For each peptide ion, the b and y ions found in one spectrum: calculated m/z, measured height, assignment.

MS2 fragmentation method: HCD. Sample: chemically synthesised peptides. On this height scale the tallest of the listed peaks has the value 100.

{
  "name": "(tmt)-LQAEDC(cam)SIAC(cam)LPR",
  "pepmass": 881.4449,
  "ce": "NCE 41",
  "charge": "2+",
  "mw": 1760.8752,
  "peaks": [[175.1190,47.1,"y1"],[272.1717,78.2,"y2"],[343.2543,100.0,"b1"],[385.2558,21.8,"y3"],[471.3128,94.2,"b2"],[542.3500,48.3,"b3"],[545.2864,16.1,"y4"],[616.3235,20.7,"y5"],[671.3926,43.7,"b4"],[729.4076,12.6,"y6"],[786.4195,65.5,"b5"],[816.4396,13.8,"y7"],[946.4501,32.2,"b6"],[976.4703,74.7,"y8"],[1033.4822,62.1,"b7"],[1091.4972,16.1,"y9"],[1146.5663,13.8,"b8"],[1217.6034,12.6,"b9"],[1220.5398,8.0,"y10"],[1291.5769,13.8,"y11"],[1377.6340,2.3,"b10"],[1419.6355,10.3,"y12"]]
}

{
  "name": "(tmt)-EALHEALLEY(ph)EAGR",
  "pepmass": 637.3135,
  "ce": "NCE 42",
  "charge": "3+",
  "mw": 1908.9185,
  "peaks": [[175.1190,15.0,"y1"],[232.1404,7.0,"y2"],[303.1775,13.0,"y3"],[340.7001,60.0,"b4^2"],[359.2128,10.0,"b1"],[405.2214,63.0,"b5^2"],[430.2499,43.0,"b2"],[432.2201,5.0,"y4"],[440.7399,34.0,"b6^2"],[497.2820,3.0,"b7^2"],[543.3340,100.0,"b3"],[675.2498,13.0,"y5"],[680.3929,10.0,"b4"],[804.2924,11.0,"y6"],[809.4355,3.0,"b5"],[880.4726,3.0,"b6"],[917.3765,20.0,"y7"],[1030.4604,8.0,"y8"],[1101.4976,7.0,"y9"]]
}

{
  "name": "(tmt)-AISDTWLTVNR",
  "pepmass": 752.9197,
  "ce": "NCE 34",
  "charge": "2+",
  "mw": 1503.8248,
  "peaks": [[175.1190,72.2,"y1"],[289.1619,11.1,"y2"],[301.2073,100.0,"b1"],[388.2303,5.6,"y3"],[414.2914,44.4,"b2"],[489.2780,11.1,"y4"],[501.3234,11.1,"b3"],[602.3621,11.1,"y5"],[616.3503,88.9,"b4"],[717.3980,38.9,"b5"],[788.4413,11.1,"y6"],[889.4890,50.0,"y7"],[903.4774,22.2,"b6"],[1016.5614,11.1,"b7"],[1091.5480,11.1,"y9"],[1204.6321,5.6,"y10"],[1330.7205,11.1,"b10"]]
}

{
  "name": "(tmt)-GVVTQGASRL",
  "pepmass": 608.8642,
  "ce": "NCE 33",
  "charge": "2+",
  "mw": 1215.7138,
  "peaks": [[132.1019,4.0,"y1"],[287.1917,24.0,"b1"],[288.2030,4.0,"y2"],[375.2350,4.0,"y3"],[386.2601,32.0,"b2"],[446.2722,3.0,"y4"],[485.3285,43.0,"b3"],[503.2936,10.0,"y5"],[543.3169,100.0,"b9^2"],[586.3762,30.0,"b4"],[631.3522,12.0,"y6"],[714.4348,27.0,"b5"],[732.3999,24.0,"y7"],[771.4562,21.0,"b6"],[831.4683,28.0,"y8"],[842.4933,25.0,"b7"],[929.5254,14.0,"b8"],[930.5367,15.0,"y9"]]
}

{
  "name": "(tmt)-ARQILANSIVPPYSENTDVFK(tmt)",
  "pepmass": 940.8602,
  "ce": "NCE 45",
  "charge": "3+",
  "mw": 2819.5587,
  "peaks": [[293.1871,10.0,"b3^2"],[301.2073,12.0,"b1"],[349.7292,12.0,"b4^2"],[376.2757,69.0,"y1"],[406.2712,24.0,"b5^2"],[441.7898,32.0,"b6^2"],[457.3084,18.0,"b2"],[498.8112,100.0,"b7^2"],[523.3442,66.0,"y2"],[542.3273,66.0,"b8^2"],[585.3670,13.0,"b3"],[598.8693,6.0,"b9^2"],[622.4125,46.0,"y3"],[698.4510,11.0,"b4"],[737.4395,21.0,"y4"],[763.3904,3.0,"y11^2"],[811.5352,14.0,"b5"],[838.4872,16.0,"y5"],[882.5723,18.0,"b6"],[952.5301,11.0,"y6"],[996.6152,24.0,"b7"],[1081.5728,5.0,"y7"],[1083.6472,46.0,"b8"],[1196.7313,18.0,"b9"],[1295.7997,4.0,"b10"],[1331.6681,4.0,"y9"],[1428.7208,5.0,"y10"],[1525.7736,2.0,"y11"]]
}